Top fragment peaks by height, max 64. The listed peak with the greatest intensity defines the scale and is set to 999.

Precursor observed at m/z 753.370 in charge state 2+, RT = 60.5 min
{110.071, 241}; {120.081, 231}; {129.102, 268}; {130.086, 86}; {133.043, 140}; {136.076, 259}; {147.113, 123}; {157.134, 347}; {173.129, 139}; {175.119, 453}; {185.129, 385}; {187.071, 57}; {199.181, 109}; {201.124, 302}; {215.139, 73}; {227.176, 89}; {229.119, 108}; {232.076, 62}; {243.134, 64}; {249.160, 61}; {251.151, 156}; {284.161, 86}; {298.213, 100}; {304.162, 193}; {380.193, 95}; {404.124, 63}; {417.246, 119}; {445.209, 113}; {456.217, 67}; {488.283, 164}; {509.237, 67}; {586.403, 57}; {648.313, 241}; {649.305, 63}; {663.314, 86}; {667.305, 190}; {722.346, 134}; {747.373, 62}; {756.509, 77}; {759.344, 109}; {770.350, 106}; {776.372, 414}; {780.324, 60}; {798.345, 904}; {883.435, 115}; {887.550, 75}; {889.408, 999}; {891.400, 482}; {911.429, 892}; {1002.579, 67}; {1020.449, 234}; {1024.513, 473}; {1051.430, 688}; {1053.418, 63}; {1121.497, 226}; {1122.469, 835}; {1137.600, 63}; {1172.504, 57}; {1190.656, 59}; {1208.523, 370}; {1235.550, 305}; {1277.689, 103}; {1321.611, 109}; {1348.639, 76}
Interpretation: ALLSTMPEEEVMR (0.99)
PTMs: none
Molecular formula: C63H108N16O22S2
Intensity explained: 25%
Cleavages seen: 7 of 12
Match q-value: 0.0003
Residues the ladder does not order: A1-L2, P7-E8, E9-M12
Ion assignments: 175.12 y(1) +R; 663.31 y(5); 889.41 y(7) +PE; 445.21 y(7)(2+); 1020.45 y(8) +M; 1121.50 y(9) +T; 1208.52 y(10) +S; 1321.61 y(11) +L; 185.13 b(2) +AL; 298.21 b(3) +L; 157.13 a(2)
Probable co-eluting peptide: LHEETGMILLAC(+57.02)DQC(+57.02)AIER, charge 3, m/z 753.69; its peaks: 251.15 b(2); 304.16 y(2); 380.19 b(3); 417.25 y(3); 488.28 y(4); 509.24 b(4); 648.31 y(5); 667.31 b(6); 776.37 y(6); 798.35 b(7); 891.40 y(7); 911.43 b(8); 1024.51 b(9); 1051.43 y(8); 1122.47 y(9); 1137.60 b(10); 1235.55 y(10); 1348.64 y(11)

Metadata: The proteins had been digested by trypsin. Mass spectrometer: Orbitrap Exploris 480. Fragmentation method: HCD.